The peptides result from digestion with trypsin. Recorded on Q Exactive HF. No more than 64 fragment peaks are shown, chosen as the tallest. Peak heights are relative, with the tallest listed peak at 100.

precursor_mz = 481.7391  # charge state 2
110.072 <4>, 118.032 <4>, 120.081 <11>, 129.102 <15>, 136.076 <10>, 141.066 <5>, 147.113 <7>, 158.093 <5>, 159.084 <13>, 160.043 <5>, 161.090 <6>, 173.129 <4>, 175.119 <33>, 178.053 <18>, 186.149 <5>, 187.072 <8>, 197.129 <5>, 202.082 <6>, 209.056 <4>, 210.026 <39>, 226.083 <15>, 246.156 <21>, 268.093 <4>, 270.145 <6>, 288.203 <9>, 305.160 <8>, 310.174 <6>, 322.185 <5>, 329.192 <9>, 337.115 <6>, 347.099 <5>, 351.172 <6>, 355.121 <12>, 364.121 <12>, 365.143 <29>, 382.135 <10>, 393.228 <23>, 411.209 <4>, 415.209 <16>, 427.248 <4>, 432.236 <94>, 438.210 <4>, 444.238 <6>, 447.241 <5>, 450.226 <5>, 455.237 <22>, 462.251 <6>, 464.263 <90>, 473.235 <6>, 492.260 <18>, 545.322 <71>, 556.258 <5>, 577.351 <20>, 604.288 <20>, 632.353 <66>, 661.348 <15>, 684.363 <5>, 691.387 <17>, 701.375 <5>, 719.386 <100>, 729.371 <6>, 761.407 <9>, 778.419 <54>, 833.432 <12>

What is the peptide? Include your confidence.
{"ENSSLWAR": 0.99}

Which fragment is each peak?
158.09 (y1-NH3), 175.12 (y1), 202.08 (int. NS), 226.08 (b2-H2O), 246.16 (y2), 415.21 (y3-NH3), 432.24 (y3), 545.32 (y4), 632.35 (y5), 701.38 (y6-H2O), 719.39 (y6), 833.43 (y7)